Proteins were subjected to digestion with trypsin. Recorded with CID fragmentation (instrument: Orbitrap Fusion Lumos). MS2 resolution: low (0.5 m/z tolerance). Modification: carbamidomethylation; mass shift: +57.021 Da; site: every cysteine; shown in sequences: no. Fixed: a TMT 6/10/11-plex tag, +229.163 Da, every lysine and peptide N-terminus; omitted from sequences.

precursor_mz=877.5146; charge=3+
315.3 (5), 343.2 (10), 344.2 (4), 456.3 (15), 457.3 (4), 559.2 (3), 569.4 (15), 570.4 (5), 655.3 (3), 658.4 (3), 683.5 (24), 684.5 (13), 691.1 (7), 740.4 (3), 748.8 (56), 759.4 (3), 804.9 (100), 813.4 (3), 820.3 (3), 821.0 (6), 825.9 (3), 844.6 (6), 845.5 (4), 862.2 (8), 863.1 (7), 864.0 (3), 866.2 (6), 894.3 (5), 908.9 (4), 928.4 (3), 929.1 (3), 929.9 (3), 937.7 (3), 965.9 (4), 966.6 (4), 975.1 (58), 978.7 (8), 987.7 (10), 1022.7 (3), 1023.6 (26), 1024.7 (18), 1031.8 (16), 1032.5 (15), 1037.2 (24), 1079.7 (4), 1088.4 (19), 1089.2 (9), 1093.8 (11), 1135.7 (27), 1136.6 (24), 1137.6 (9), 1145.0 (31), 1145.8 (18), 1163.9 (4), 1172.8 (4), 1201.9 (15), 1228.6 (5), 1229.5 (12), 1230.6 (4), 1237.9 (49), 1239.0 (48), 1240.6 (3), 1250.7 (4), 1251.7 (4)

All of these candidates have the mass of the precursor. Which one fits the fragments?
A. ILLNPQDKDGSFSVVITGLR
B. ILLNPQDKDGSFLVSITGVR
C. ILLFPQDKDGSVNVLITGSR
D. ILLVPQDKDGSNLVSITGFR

(A)
Matching b and y ions: 22 for A, 19 for B, 9 for C and 10 for D.

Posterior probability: 0.99
Assignments:
ion	m/z
y6	658.4
y8	844.6
y12	1250.7
y13^2+	804.9
y14^2+	862.2
y17^2+	1031.8
y18^2+	1088.4
y19^2+	1145.0
b1	343.2
b2	456.3
b3	569.4
b4	683.5
b7	1023.6
b8^2+	691.1
b9^2+	748.8
b13^2+	937.7
b19^2+	1228.6
y7-17	740.4
a1	315.3
y11 or y19-18^2+	1135.7
b2 13C	457.3
b3 13C	570.4
b4 13C	684.5
y8 13C	845.5
b7 13C	1024.7